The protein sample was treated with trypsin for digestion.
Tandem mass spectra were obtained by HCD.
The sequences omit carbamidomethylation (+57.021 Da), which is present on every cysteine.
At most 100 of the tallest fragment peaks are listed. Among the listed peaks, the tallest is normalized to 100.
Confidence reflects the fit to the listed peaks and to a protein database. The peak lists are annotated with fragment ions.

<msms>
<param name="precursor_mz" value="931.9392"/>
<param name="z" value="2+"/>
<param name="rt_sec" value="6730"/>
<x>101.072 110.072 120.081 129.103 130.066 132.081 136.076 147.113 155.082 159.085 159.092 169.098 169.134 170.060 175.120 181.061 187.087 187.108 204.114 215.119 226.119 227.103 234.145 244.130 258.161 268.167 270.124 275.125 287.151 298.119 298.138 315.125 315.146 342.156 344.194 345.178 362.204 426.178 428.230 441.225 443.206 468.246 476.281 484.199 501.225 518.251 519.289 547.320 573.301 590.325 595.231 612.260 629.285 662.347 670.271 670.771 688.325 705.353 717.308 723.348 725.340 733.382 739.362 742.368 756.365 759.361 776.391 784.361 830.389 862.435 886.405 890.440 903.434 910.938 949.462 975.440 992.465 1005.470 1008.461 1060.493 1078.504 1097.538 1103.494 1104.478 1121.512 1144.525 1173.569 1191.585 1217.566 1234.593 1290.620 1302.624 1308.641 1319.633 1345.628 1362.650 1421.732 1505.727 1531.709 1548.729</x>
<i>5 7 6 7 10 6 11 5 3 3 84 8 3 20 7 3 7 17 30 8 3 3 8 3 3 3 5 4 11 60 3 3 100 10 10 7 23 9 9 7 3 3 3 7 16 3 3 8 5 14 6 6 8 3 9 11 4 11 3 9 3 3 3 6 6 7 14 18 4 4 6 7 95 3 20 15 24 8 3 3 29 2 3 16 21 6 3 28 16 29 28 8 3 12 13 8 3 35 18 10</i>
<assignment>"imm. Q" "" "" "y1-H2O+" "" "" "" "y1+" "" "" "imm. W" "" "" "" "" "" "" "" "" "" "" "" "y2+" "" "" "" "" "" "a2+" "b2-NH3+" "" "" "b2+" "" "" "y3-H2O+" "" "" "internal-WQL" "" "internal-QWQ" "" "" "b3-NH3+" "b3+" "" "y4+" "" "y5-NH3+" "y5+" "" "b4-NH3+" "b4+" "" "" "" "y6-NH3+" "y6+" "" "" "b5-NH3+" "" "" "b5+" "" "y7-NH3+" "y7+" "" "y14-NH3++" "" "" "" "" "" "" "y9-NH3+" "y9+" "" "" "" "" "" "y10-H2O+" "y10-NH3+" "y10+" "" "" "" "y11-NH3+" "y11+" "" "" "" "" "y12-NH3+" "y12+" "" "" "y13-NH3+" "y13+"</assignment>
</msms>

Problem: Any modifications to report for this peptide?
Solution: Yes. Mods: deamidation on Q13.

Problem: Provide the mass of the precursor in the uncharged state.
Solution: 1861.864 Da, where the mass equals 2 times (m/z − 1.00728).

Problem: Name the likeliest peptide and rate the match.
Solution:
#1 WQWQLESEADARQ[Deamidated]SK (very likely, 95%)

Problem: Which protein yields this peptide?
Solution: Trichohyalin (TCHH, Q07283), residues 704 to 718.

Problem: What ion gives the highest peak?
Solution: The ion at m/z 315.146 is b2+, corresponding to the first 2 residues (WQ), charge 1+.

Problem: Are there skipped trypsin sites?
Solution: The sequence shows 1: after R12.